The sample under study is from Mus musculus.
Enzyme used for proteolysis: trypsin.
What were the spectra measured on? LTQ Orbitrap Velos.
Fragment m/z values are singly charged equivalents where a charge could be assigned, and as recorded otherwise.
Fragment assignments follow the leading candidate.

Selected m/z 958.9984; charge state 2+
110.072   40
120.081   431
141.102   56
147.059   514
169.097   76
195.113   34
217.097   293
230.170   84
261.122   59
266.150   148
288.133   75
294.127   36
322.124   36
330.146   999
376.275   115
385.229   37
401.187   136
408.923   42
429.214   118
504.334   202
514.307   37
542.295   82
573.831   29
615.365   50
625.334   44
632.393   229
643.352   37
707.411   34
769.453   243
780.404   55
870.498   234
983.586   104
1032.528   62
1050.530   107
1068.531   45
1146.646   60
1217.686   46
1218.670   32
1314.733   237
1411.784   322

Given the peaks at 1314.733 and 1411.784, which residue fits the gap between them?
The step is 97.051; proline (P) has residue mass 97.053 and matches it.

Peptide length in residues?
Residues: 14.

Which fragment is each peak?
376.275 y1, 504.334 y2, 632.393 y3, 769.453 y4, 870.498 y5, 983.586 y6, 1146.646 y7, 573.831 y7(2+), 1217.686 y8, 1314.733 y9, 1411.784 y10, 261.122 b2, 615.365 y3-17, 141.102 internal AP-28, 169.097 internal AP, 195.113 internal PP, 266.150 internal APP, 294.127 internal FC(pam)-28, 322.124 internal FC(pam), 429.214 internal PPAY, 542.295 internal PPAYL, 110.072 H immonium, 120.081 F immonium, 230.170 cleaved tag

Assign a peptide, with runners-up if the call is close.
(ac)-AFC(pam)APPAYLTHQQK(tmt) (very high, 99%)

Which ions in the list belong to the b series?
b2.